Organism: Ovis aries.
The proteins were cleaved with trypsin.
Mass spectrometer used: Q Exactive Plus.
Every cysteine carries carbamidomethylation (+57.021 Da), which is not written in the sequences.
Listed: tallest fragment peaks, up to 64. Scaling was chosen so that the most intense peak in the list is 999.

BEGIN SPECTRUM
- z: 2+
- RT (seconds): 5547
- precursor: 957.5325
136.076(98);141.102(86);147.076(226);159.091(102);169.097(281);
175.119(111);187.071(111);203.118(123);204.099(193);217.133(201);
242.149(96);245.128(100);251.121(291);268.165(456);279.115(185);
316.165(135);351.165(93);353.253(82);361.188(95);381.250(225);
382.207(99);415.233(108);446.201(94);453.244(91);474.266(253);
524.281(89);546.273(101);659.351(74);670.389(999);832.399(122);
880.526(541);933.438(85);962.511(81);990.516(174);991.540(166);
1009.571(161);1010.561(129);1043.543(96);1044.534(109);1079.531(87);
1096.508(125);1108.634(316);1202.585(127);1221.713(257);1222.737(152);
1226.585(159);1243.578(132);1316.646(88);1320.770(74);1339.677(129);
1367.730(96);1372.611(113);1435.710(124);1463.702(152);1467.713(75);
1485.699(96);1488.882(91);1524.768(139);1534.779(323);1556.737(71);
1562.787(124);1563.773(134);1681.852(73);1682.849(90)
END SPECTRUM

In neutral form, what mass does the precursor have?
1913.050 Da, calculated as (m/z − 1.00728) × 2.

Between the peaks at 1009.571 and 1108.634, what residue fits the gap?
The step is 99.063; valine (V) has residue mass 99.068 and matches it.

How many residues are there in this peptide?
18 residues.

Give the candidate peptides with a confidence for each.
FMFPAVIVEPIPVGQAAK (99%)

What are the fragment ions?
251.121 -> a2 | 268.165 -> internal-PAV | 279.115 -> b2 | 316.165 -> internal-FPA | 381.250 -> internal-PAVI | 382.207 -> internal-PVGQ | 415.233 -> internal-FPAV | 453.244 -> internal-PVGQA | 474.266 -> y5 | 524.281 -> internal-PVGQAA | 670.389 -> y7 | 880.526 -> y9 | 991.540 -> y10-H2O | 1009.571 -> y10 | 1108.634 -> y11 | 1221.713 -> y12 | 1320.770 -> y13 | 1488.882 -> y15

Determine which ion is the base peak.
m/z 670.389 corresponds to y7, i.e. the last 7 residues (PVGQAAK), charge 1+.

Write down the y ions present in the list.
y5, y7, y9, y10, y11, y12, y13 and y15.

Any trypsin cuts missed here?
Missed cleavages: none.

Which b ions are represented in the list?
b2.